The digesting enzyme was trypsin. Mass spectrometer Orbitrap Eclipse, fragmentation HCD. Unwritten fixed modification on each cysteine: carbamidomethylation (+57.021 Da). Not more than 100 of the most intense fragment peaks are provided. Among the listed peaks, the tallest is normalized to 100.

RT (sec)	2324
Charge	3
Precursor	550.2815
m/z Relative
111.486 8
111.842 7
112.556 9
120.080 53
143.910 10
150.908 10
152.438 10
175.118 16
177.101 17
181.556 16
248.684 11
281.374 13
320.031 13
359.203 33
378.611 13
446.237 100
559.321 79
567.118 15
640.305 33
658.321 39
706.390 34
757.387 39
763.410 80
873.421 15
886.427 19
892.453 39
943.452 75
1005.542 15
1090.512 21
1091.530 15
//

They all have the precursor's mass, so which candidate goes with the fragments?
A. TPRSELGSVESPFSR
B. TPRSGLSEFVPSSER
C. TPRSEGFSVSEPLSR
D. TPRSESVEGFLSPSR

Answer D: TPRSESVEGFLSPSR.

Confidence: 99%
Annotation: 446.237 y4, 763.410 y7, 559.321 y5, 943.452 b9, 120.080 F immonium, 892.453 y8, 757.387 b7, 658.321 b6, 706.390 y6, 359.203 y3, 640.305 b6-18, 1090.512 b10, 886.427 b8, 175.118 y1